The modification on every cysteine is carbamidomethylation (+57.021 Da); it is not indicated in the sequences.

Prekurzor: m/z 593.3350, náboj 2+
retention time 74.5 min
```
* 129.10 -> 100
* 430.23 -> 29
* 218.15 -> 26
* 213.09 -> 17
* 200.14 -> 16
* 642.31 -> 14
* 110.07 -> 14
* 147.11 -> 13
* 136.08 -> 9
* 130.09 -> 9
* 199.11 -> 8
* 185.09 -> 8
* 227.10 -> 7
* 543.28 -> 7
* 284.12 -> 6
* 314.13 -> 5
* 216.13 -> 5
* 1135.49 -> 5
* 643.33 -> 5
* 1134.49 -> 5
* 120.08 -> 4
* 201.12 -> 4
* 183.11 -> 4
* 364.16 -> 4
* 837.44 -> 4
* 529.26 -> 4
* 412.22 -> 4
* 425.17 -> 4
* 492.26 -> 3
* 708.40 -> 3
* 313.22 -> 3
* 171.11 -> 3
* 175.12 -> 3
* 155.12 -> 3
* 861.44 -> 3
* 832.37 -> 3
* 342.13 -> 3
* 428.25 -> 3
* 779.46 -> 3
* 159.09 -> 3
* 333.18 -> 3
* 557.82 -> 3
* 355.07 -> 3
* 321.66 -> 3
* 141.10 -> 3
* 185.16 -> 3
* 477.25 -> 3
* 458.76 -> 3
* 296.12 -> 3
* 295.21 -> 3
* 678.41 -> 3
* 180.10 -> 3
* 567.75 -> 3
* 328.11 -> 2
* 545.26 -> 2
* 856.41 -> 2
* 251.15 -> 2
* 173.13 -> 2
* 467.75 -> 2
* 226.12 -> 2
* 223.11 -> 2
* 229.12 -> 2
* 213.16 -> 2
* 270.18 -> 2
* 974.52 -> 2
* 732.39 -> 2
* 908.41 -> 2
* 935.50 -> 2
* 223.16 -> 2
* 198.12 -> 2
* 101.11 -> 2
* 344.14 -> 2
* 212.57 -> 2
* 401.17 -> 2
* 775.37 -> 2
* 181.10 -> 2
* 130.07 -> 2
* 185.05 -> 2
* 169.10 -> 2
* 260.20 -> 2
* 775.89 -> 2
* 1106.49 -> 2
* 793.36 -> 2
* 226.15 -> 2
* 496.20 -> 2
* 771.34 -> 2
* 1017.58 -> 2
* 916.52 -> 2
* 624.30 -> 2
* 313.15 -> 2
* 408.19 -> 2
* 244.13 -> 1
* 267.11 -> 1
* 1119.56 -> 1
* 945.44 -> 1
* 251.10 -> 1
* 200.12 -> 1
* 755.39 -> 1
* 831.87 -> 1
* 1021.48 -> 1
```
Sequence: APTHTFLSALK (0.90)
Molecular formula: C55H88N14O15 | Calculated mass: 1184.6554 Da | Bond coverage: 7 of 10 | Protein: Protein 4.2 (Epb42, P49222) | Position in protein: 47-57 | Species: Mus musculus | Residues whose order the peaks leave open: F6-A9
Annotated peaks: 147.11 (y1), 260.20 (y2), 678.41 (y6), 779.46 (y7), 916.52 (y8), 458.76 (y8^2), 1017.58 (y9), 557.82 (y10^2), 169.10 (b2), 129.10 (y1-H2O), 130.09 (y1-NH3), 313.22 (y3-H2O), 141.10 (a2), 101.11 (Imm-K), 110.07 (Imm-H), 120.08 (Imm-F)

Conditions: The origin of the sample is Mus musculus. The sample: genotype: wild type; material: lung; extract: integral membrane fraction (carbonate-extracted); time: adult. Proteolysis was carried out with trypsin.